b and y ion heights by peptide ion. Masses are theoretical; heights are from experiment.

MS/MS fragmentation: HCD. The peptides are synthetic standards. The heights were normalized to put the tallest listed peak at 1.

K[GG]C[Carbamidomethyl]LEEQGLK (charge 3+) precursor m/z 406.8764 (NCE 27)
147.113|0.290 "y1"
260.197|0.040 "y2"
317.218|0.420 "y3"
323.155|0.050 "b4^2+"
403.176|0.620 "b2"
408.727|0.050 "y7^2+"
445.277|0.210 "y4"
516.260|0.390 "b3"
574.320|0.830 "y5"
645.302|0.150 "b4"
703.362|1.000 "y6"
774.345|0.070 "b5"
816.446|0.350 "y7"

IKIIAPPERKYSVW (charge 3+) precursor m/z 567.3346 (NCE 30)
205.097|0.230 "y1"
242.186|0.420 "b2"
304.166|0.040 "y2"
355.270|0.220 "b3"
468.354|0.020 "b4"
532.780|0.040 "y8^2+"
539.392|0.040 "b5"
581.306|1.000 "y9^2+"
616.825|0.480 "y10^2+"
673.367|0.400 "y11^2+"
698.919|0.010 "b12^2+"
729.909|0.850 "y12^2+"
748.453|0.030 "b13^2+"
793.956|0.100 "y13^2+"
838.457|0.010 "y6"
1064.552|0.070 "y8"
1161.605|0.160 "y9"
1232.642|0.080 "y10"
1345.726|0.010 "y11"

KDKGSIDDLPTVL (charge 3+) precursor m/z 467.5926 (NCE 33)
132.102|1.000 "y1"
231.170|0.180 "y2"
244.129|0.040 "b2"
372.224|0.030 "b3"
372.698|0.030 "b7^2+"
429.246|0.030 "b4"
430.211|0.240 "b8^2+"
486.753|0.240 "b9^2+"
516.278|0.030 "b5"
535.280|0.090 "b10^2+"
585.804|0.080 "b11^2+"
629.362|0.040 "b6"
635.338|0.010 "b12^2+"
744.389|0.060 "b7"
859.416|0.190 "b8"
972.500|0.460 "b9"
1170.600|0.020 "b11"

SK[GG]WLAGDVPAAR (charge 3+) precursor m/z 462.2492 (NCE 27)
175.119|0.060 "y1"
207.627|0.300 "y4^2+"
246.156|0.030 "y2"
257.161|0.020 "y5^2+"
315.174|0.020 "b4^2+"
317.193|0.080 "y3"
330.177|0.040 "b2"
350.692|0.020 "b5^2+"
414.246|1.000 "y4"
436.717|0.020 "b7^2+"
513.314|0.090 "y5"
516.257|0.070 "b3"
570.296|0.020 "b10^2+"
628.341|0.040 "y6"
629.341|0.120 "b4"
685.363|0.110 "y7"
700.378|0.070 "b5"
756.400|0.040 "y8"
757.399|0.040 "b6"
872.426|0.310 "b7"
971.495|0.040 "b8"

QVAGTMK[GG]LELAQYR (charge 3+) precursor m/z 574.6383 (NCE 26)
175.119|0.110 "y1"
228.134|0.210 "b2"
299.171|0.250 "b3"
325.685|0.070 "y5^2+"
338.182|0.160 "y2"
446.748|0.070 "y7^2+"
466.241|0.340 "y3"
537.278|1.000 "y4"
567.817|0.190 "y8^2+"
633.337|0.170 "y9^2+"
650.362|0.910 "y5"
683.861|0.110 "y10^2+"
712.372|0.230 "y11^2+"
747.890|0.590 "y12^2+"
779.405|0.870 "y6"
797.424|0.210 "y13^2+"
892.489|0.510 "y7"
1134.627|0.050 "y8"

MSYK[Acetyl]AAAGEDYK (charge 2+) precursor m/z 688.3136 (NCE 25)
147.113|0.060 "y1"
219.080|0.110 "b2"
310.176|0.170 "y2"
382.143|0.040 "b3"
425.203|0.080 "y3"
497.746|0.100 "y9^2+"
552.249|0.220 "b4"
554.246|0.030 "y4"
579.277|0.670 "y10^2+"
611.267|0.310 "y5"
622.793|0.110 "y11^2+"
623.286|0.150 "b5"
682.304|0.350 "y6"
694.323|0.080 "b6"
753.341|0.580 "y7"
765.360|0.080 "b7"
822.381|0.010 "b8"
824.378|1.000 "y8"
951.424|0.030 "b9"
994.484|0.370 "y9"
1066.451|0.030 "b10"
1157.547|0.180 "y10"
1229.514|0.010 "b11"
1244.579|0.110 "y11"

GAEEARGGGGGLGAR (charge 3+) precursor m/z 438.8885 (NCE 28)
129.066|0.190 "b2"
175.119|0.030 "y1"
208.634|0.020 "y4^2+"
258.108|0.030 "b3"
303.178|0.190 "y3"
416.262|0.030 "y4"
429.239|0.060 "y10^2+"
464.757|0.410 "y11^2+"
473.283|0.030 "y5"
529.279|0.670 "y12^2+"
587.326|0.020 "y7"
593.800|1.000 "y13^2+"
701.369|0.030 "y9"
899.397|0.010 "b11"

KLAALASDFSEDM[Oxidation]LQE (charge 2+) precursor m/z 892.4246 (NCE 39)
148.060|0.312 "y1"
242.186|0.219 "b2"
276.119|0.531 "y2"
313.223|0.562 "b3"
384.261|0.750 "b4"
497.345|1.000 "b5"
502.774|0.062 "b10^2+"
568.382|0.719 "b6"
655.414|0.250 "b7"
770.441|0.750 "b8"
917.509|0.438 "b9"
1004.541|0.219 "b10"
1133.584|0.062 "b11"
1248.611|0.312 "b12"

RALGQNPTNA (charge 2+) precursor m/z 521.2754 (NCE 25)
204.098|0.330 "y2"
228.146|0.020 "b2"
320.680|0.100 "b6^2+"
341.230|0.060 "b3"
369.206|0.070 "b7^2+"
398.251|0.010 "b4"
402.198|0.370 "y4"
419.730|0.190 "b8^2+"
476.752|0.100 "b9^2+"
516.241|0.060 "y5"
526.310|0.210 "b5"
640.353|1.000 "b6"
701.321|0.020 "y7"
838.453|0.460 "b8"

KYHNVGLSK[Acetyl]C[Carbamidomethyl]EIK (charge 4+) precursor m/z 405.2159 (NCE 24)
147.113|0.350 "y1"
215.116|0.020 "b3^2+"
260.197|0.290 "y2"
272.137|0.020 "b4^2+"
275.139|0.090 "y4^2+"
292.166|0.020 "b2"
321.672|0.070 "b5^2+"
350.182|0.170 "b6^2+"
357.198|0.060 "b9^3+"
360.191|0.060 "y5^2+"
389.239|0.160 "y3"
403.707|0.040 "y6^2+"
406.724|0.670 "b7^2+"
429.224|0.060 "b3"
450.240|0.460 "b8^2+"
535.293|0.190 "b9^2+"
543.267|0.050 "b4"
549.270|1.000 "y4"
615.308|0.080 "b10^2+"
642.336|0.070 "b5"
679.830|0.090 "b11^2+"
699.357|0.130 "b6"
719.376|0.080 "y5"
806.408|0.030 "y6"
812.441|0.160 "b7"
899.473|0.050 "b8"

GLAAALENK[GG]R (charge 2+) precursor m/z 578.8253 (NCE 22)
171.113|0.170 "b2"
175.119|0.070 "y1"
242.150|0.470 "b3"
313.187|0.370 "b4"
384.224|0.460 "b5"
387.217|0.020 "y5^2+"
417.257|0.060 "y2"
422.735|0.070 "y6^2+"
458.254|0.330 "y7^2+"
493.773|0.760 "y8^2+"
497.308|0.310 "b6"
531.300|0.340 "y3"
550.315|0.120 "y9^2+"
626.351|0.120 "b7"
660.342|0.830 "y4"
740.394|0.020 "b8"
773.426|1.000 "y5"
844.464|0.850 "y6"
915.501|0.370 "y7"
982.532|0.070 "b9"
986.538|0.170 "y8"

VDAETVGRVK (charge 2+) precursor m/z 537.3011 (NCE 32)
147.113|0.370 "y1"
215.103|0.650 "b2"
246.181|0.050 "y2"
286.140|0.290 "b3"
330.214|0.080 "y6^2+"
394.735|0.090 "y7^2+"
415.182|0.050 "b4"
430.253|0.350 "y8^2+"
459.304|0.470 "y4"
487.767|0.230 "y9^2+"
558.372|0.500 "y5"
659.420|1.000 "y6"
788.462|0.490 "y7"
828.421|0.050 "b8"
859.500|0.600 "y8"
974.527|0.500 "y9"

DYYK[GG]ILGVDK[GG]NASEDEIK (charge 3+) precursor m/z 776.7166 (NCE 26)
147.113|0.230 "y1"
260.197|0.150 "y2"
279.098|0.380 "b2"
442.161|0.180 "b3"
504.266|0.220 "y4"
574.283|0.250 "y9^2+"
631.797|0.350 "y10^2+"
633.309|0.140 "y5"
681.331|0.200 "y11^2+"
709.842|1.000 "y12^2+"
720.341|0.610 "y6"
766.384|0.760 "y13^2+"
769.386|0.110 "b11^2+"
791.378|0.430 "y7"
797.383|0.300 "b5"
822.926|0.430 "y14^2+"
905.421|0.590 "y8"
910.467|0.310 "b6"
943.995|0.760 "y15^2+"
1025.526|0.640 "y16^2+"
1066.557|0.210 "b8"
1147.559|0.100 "y9"
1181.584|0.100 "b9"
1262.586|0.160 "y10"
1418.676|0.110 "y12"